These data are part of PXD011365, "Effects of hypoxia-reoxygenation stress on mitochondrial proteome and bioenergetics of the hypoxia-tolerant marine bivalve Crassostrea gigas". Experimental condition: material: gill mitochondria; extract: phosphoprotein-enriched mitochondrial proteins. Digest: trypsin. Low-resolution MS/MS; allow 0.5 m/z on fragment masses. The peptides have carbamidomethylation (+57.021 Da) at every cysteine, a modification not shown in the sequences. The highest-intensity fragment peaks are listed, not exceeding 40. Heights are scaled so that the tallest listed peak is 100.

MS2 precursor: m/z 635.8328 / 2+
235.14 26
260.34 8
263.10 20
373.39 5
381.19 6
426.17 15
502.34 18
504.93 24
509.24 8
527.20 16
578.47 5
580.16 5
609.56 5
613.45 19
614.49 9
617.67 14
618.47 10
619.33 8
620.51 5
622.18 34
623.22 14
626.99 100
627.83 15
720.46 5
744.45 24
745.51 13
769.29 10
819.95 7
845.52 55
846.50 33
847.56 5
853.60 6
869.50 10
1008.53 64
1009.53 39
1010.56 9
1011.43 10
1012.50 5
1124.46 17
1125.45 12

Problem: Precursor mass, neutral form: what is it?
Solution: By the relation M = (m/z − 1.00728) × 2, M is 1269.651 Da.

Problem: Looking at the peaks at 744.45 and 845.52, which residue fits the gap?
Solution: The spacing comes out at 101.07. That corresponds to threonine (T), residue mass 101.05.

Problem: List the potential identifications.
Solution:
1) DFYTIEELLK (99%)

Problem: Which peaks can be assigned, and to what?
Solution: 235.14 [a2], 260.34 [y2], 263.10 [b2], 373.39 [y3], 426.17 [b3], 502.34 [y4], 504.93 [y8 2+], 509.24 [b4-H2O], 527.20 [b4], 578.47 [y9 2+], 626.99 [precursor-H2O 2+], 744.45 [y6], 745.51 [y6 isotope], 769.29 [b6], 845.52 [y7], 846.50 [y7 isotope], 1008.53 [y8], 1009.53 [y8 isotope], 1011.43 [b8], 1012.50 [b8 isotope], 1124.46 [b9], 1125.45 [b9 isotope]

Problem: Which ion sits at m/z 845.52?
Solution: m/z 845.52 is labelled y7, which refers to the last 7 residues (TIEELLK), charge 1+.

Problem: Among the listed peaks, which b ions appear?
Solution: b2, b3, b4, b6, b8 and b9.